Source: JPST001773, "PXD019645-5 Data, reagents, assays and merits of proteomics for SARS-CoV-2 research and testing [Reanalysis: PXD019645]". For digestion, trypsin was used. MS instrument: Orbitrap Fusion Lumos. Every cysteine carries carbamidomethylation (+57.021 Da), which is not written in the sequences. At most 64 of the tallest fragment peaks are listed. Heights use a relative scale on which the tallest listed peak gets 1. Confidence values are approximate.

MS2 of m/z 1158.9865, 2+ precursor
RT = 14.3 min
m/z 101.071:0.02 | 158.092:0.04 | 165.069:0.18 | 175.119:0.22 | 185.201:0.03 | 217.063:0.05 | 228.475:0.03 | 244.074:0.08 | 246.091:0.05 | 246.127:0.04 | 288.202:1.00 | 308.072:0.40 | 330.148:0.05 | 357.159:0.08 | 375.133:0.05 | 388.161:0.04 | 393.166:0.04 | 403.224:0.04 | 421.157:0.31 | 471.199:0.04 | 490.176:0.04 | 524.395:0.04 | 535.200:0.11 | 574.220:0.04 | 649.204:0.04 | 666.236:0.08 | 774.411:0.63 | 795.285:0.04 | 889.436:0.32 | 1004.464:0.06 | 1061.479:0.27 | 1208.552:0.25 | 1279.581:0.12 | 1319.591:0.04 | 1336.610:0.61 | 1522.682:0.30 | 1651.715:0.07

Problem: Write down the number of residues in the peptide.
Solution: Peptide length = 20 residues.

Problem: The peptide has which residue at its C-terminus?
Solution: It is arginine (R).

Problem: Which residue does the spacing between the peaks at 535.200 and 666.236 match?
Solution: A difference of 131.036 is observed; it matches methionine (M), residue mass 131.040.

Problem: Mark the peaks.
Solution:
158.09  y1-NH3
175.12  y1
244.07  b2-CH4SO
246.09  NM internal
288.20  y2
308.07  b2
357.16  b3-CH4SO
375.13  NME internal
393.17  a3
403.22  y3
421.16  b3
471.20  b4-CH4SO
535.20  b4
649.20  b5-NH3
666.24  b5
774.41  y7
795.29  b6
889.44  y8
1004.46  y9
1061.48  y10
1208.55  y11
1279.58  y12
1319.59  y13-NH3
1336.61  y13
1522.68  y14
1651.72  y15

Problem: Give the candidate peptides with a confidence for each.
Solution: M(+15.99)CINMEWGAFGDDGSLNDIR
Estimated confidence: 0.99
Close rivals: nothing close

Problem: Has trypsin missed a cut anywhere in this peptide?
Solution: None were missed.

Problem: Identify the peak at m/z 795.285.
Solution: m/z 795.285, ion b6, the first 6 residues (MCINME), charge 1+.

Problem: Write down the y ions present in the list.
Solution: y1, y2, y3, y7, y8, y9, y10, y11, y12, y13, y14 and y15.

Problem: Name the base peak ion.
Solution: m/z 288.202 is due to y2, that is, the last 2 residues (IR), charge 1+.